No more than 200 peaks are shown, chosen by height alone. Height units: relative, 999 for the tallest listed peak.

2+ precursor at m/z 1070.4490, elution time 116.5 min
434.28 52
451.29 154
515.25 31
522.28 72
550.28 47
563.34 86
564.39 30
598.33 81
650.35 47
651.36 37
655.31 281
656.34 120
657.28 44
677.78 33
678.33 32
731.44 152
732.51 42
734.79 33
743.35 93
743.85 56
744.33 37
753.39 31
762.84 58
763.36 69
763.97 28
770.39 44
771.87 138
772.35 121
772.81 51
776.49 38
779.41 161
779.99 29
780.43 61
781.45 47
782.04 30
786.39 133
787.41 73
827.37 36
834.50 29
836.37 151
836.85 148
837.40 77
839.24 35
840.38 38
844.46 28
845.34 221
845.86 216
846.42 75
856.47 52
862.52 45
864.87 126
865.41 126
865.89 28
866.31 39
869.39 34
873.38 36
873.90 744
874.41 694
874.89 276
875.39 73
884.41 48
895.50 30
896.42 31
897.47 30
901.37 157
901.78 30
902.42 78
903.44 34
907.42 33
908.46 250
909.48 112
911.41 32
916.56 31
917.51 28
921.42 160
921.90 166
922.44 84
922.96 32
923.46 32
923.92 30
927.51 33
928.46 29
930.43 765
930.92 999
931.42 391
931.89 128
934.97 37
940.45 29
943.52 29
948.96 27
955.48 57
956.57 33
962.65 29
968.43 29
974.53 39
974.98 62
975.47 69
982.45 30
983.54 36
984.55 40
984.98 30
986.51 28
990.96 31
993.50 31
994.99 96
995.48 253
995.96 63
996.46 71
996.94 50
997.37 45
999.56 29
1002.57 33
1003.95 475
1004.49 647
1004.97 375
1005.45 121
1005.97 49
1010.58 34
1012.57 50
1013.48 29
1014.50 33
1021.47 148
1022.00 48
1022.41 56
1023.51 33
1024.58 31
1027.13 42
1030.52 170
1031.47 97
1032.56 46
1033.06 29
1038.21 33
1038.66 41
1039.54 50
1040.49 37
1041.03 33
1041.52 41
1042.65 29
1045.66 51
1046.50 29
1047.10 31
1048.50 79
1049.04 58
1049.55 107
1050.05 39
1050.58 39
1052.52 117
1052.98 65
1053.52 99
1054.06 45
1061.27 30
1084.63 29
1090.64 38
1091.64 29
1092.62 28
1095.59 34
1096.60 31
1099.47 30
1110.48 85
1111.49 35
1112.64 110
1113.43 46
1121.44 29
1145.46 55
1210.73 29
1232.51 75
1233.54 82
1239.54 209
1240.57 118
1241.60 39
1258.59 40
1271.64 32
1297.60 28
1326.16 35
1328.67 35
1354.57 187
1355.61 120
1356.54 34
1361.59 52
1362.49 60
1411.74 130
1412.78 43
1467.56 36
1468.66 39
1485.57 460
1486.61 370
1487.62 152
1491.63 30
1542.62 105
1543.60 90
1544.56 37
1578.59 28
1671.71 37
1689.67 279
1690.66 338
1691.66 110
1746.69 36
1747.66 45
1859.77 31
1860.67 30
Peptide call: (+304.21)-EESEESDEDMGFGLFD - 99%
PTMs: a TMTpro tag on the N-terminus | Formula: C84[13C]7H131N17[15N]2O38S | Monoisotopic mass: 2138.8799 Da | Error: +1.7 ppm | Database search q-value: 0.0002
Peak assignments: 451.29 is y4 | 598.33 is y5 | 655.31 is y6 | 786.39 is y7 | 901.37 is y8 | 1030.52 is y9 | 1145.46 is y10 | 1232.51 is y11 | 1361.59 is y12 | 434.28 is b1 | 563.34 is b2 | 650.35 is b3 | 779.41 is b4 | 908.46 is b5 | 995.48 is b6 | 1110.48 is b7 | 1239.54 is b8 | 1354.57 is b9 | 1485.57 is b10 | 1542.62 is b11 | 1689.67 is b12 | 1746.69 is b13 | 1859.77 is b14 | 1467.56 is b10-H2O | 1671.71 is b12-H2O | 564.39 is b2 iso1 | 656.34 is y6 iso1 | 787.41 is y7 iso1 | 909.48 is b5 iso1 | 1031.47 is y9 iso1 | 1111.49 is b7 iso1 | 1240.57 is b8 iso1 | 1355.61 is b9 iso1 | 1486.61 is b10 iso1 | 1543.60 is b11 iso1 | 1690.66 is b12 iso1 | 1747.66 is b13 iso1 | 1860.67 is b14 iso1

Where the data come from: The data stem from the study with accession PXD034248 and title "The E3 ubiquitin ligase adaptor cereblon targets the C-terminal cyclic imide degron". The sample derives from Homo sapiens. Digestion enzyme: trypsin. Fragmentation technique: CID. Fragment masses are of low resolution, good to about 0.5 m/z.